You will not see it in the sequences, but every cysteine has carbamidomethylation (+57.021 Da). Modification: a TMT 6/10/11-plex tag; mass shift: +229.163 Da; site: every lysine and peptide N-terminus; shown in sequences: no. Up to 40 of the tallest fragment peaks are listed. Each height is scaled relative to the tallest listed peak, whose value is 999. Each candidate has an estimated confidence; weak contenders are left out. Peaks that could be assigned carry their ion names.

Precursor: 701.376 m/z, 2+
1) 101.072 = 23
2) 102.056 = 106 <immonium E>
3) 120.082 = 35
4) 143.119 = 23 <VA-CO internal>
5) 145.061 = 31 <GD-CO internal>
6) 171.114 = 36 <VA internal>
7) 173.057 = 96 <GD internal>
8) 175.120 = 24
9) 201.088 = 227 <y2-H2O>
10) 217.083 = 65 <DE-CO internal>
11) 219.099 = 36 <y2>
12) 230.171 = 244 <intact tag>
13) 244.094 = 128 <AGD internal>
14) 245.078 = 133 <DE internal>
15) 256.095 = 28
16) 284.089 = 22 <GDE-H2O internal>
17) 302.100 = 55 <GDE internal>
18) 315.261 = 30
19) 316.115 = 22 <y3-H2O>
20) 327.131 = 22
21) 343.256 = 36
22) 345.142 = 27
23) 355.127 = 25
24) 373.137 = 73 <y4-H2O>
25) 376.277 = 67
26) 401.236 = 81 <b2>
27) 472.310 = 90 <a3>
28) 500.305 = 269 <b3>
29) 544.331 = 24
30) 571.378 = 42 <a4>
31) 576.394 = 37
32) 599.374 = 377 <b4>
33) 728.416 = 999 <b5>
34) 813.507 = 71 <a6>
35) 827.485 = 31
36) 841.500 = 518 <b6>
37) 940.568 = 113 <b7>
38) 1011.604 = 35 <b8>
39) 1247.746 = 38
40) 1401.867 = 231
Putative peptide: GNVVELVAGDEA (99%)
Chemical formula: C57[13C]4H101N14[15N]O22; Calculated monoisotopic mass: 1400.7350 Da; Matched intensity: 85%; Backbone bonds with an ion: 8 of 11; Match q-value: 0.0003; Measured neutral mass: 1400.737 Da; Cleavage: one end was not made by the enzyme

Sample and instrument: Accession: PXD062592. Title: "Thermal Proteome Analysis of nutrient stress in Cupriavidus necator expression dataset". The analysed material came from Cupriavidus necator H16. Conditions of this sample: strain: H16; material: cells. Enzyme: trypsin. The instrument was Q Exactive. Fragment peaks have been charge-reduced to 1+ wherever their charge could be determined.